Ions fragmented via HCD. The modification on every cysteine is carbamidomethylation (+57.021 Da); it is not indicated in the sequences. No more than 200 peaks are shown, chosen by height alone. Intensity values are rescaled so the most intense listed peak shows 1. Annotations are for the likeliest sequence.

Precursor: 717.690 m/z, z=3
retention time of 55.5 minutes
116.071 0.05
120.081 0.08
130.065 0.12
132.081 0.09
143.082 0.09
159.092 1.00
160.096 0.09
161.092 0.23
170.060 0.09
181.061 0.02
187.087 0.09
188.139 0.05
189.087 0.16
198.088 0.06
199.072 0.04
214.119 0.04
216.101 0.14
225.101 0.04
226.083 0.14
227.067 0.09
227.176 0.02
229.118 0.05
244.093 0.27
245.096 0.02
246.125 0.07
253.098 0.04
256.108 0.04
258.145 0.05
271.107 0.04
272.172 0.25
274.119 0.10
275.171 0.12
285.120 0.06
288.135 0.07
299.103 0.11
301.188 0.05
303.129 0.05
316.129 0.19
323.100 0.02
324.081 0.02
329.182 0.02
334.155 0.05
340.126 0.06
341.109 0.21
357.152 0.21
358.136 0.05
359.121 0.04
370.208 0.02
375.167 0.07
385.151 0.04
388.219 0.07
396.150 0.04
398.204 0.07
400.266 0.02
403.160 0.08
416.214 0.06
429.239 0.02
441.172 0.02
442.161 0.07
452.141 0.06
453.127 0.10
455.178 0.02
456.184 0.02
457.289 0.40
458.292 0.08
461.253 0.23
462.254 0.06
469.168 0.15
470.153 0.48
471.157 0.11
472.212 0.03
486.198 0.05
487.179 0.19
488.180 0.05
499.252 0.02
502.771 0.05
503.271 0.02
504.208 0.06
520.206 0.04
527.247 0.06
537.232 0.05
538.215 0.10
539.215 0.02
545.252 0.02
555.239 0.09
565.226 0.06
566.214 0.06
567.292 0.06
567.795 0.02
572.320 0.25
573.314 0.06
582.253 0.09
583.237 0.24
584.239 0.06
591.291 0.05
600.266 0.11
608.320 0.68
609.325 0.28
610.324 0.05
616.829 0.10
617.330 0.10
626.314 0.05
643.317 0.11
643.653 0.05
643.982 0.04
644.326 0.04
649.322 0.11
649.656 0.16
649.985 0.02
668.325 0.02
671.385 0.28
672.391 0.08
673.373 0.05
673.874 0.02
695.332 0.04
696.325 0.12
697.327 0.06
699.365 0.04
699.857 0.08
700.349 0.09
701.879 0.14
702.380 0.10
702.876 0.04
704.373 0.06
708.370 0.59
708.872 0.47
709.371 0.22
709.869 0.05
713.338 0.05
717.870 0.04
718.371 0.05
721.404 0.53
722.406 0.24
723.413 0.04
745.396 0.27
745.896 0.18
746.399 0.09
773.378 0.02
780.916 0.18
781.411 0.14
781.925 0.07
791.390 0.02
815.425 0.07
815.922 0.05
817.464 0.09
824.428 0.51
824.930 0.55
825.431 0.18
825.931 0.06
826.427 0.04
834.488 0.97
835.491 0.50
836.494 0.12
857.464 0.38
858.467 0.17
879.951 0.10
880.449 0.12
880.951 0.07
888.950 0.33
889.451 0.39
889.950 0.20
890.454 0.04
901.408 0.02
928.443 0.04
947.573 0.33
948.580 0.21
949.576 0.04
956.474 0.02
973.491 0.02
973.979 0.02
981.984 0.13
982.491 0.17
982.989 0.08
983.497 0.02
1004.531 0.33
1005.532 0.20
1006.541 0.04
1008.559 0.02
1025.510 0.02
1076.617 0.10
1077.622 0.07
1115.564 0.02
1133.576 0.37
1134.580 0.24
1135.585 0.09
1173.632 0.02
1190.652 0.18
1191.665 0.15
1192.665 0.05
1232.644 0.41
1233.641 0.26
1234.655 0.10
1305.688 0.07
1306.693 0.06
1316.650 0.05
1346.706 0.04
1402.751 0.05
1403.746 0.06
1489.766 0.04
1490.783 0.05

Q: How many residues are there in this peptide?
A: 19 residues in total.

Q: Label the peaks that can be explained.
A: 272.17 -> y2, 400.27 -> y3, 457.29 -> y4, 572.32 -> y5, 671.39 -> y6, 857.46 -> y7, 429.24 -> y7(2+), 1004.53 -> y8, 502.77 -> y8(2+), 1133.58 -> y9, 567.29 -> y9(2+), 1232.64 -> y10, 616.83 -> y10(2+), 673.37 -> y11(2+), 1402.75 -> y12, 701.88 -> y12(2+), 745.40 -> y13(2+), 780.92 -> y14(2+), 824.43 -> y15(2+), 888.95 -> y16(2+), 981.98 -> y17(2+), 1025.51 -> y18(2+), 189.09 -> b2, 375.17 -> b3, 504.21 -> b4, 1115.56 -> y9-H2O, 815.43 -> y15-H2O(2+), 879.95 -> y16-H2O(2+), 486.20 -> b4-H2O, 901.41 -> b9-H2O, 161.09 -> a2, 229.12 -> VE internal, 246.13 -> SW-CO internal, 256.11 -> SW-H2O internal, 258.15 -> SGI internal, 274.12 -> SW internal, 288.14 -> WE-CO internal, 303.13 -> SASG internal, 316.13 -> WE internal, 329.18 -> ASGI internal, 334.16 -> FW internal, 385.15 -> SWE-H2O internal, 398.20 -> DGKP internal, 403.16 -> SWE internal, 120.08 -> immonium F, 159.09 -> immonium W, 160.10 -> immonium W+i, 458.29 -> y4+i, 503.27 -> y8(2+)+i, 567.80 -> y9(2+)+i, 617.33 -> y10(2+)+i, 672.39 -> y6+i, 673.87 -> y11(2+)+i, 702.38 -> y12(2+)+i, 702.88 -> y12(2+)+2i, 745.90 -> y13(2+)+i, 746.40 -> y13(2+)+2i, 781.41 -> y14(2+)+i, 815.92 -> y15-H2O(2+)+i, 824.93 -> y15(2+)+i, 825.43 -> y15(2+)+2i, 825.93 -> y15(2+)+3i, 858.47 -> y7+i, 880.45 -> y16-H2O(2+)+i, 880.95 -> y16-H2O(2+)+2i, 889.45 -> y16(2+)+i, 889.95 -> y16(2+)+2i, 890.45 -> y16(2+)+3i, 982.49 -> y17(2+)+i, 982.99 -> y17(2+)+2i, 983.50 -> y17(2+)+3i, 1005.53 -> y8+i, 1006.54 -> y8+2i, 1134.58 -> y9+i, 1135.59 -> y9+2i, 1233.64 -> y10+i, 1234.66 -> y10+2i, 1403.75 -> y12+i

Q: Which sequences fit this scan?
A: TSWESASGIVEFWVDGKPR
Confidence: high, 99%
Lower-ranked matches: -

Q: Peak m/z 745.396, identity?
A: At m/z 745.396 the ion is y13(2+), which denotes the last 13 residues (SGIVEFWVDGKPR), charge 2+.

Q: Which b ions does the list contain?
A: b2, b3 and b4.

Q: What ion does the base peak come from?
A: m/z 159.092 is identified as immonium W, representing the immonium ion of tryptophan.

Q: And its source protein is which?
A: C-reactive protein (CRP, P02741), residues 116 to 134.